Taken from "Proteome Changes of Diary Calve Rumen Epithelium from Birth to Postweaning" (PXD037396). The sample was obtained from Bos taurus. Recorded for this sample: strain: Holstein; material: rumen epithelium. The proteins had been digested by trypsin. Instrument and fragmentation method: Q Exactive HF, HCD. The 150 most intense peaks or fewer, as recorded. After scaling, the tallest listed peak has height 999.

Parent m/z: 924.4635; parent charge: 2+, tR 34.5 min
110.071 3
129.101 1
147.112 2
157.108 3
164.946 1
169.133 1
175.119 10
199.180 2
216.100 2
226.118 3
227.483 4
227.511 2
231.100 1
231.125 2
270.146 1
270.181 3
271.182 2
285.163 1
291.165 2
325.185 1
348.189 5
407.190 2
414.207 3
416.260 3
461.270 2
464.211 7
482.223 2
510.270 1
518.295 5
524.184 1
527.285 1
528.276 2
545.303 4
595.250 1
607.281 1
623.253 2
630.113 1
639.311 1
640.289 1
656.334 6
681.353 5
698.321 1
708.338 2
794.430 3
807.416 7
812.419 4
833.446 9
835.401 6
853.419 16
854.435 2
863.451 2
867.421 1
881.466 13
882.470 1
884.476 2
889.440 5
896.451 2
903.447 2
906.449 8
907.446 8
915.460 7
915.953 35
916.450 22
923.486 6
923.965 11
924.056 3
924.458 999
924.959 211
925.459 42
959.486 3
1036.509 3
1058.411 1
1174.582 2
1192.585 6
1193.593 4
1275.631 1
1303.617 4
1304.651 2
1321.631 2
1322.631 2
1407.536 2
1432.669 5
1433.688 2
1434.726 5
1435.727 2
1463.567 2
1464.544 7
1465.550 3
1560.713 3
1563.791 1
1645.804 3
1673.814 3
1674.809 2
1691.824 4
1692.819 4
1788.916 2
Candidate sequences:
1. RQELEGVFSQEEQLR, firm, 99%
Modifications: none
Molecular formula: C78H126N24O28
Error: -2.6 ppm
Share of listed intensity explained: 88%
Protein: Trichohyalin (TCHH, A0A3Q1LZM5)
Taxon: Bos taurus
Order not fixed by the main ion series: G6-V7, S9-Q10
Assigned peaks:
| m/z | ion |
|---|---|
| 157.108 | y1-18 |
| 175.119 | y1 |
| 285.163 | b2 |
| 414.207 | b3 |
| 416.260 | y3 |
| 510.270 | b4-17 |
| 527.285 | b4 |
| 528.276 | y4-17 |
| 545.303 | y4 |
| 639.311 | b5-17 |
| 656.334 | b5 |
| 708.338 | b12-17(2+) |
| 794.430 | b7-18 |
| 812.419 | b7 |
| 889.440 | y7 |
| 915.460 | p-18(2+) |
| 915.953 | p-17(2+) |
| 916.450 | p-17(2+) iso1 |
| 924.458 | p(2+) |
| 924.959 | p(2+) iso1 |
| 925.459 | p(2+) iso2 |
| 959.486 | b8 |
| 1036.509 | y8 |
| 1174.582 | b10 |
| 1192.585 | y10 |
| 1193.593 | y10 iso1 |
| 1275.631 | a11 |
| 1303.617 | b11 |
| 1321.631 | y11 |
| 1322.631 | y11 iso1 |
| 1432.669 | b12 |
| 1434.726 | y12 |
| 1435.727 | y12 iso1 |
| 1560.713 | b13 |
| 1563.791 | y13 |
| 1645.804 | a14 |
| 1673.814 | b14 |
| 1674.809 | b14 iso1 |
| 1691.824 | y14 |
| 1692.819 | y14 iso1 |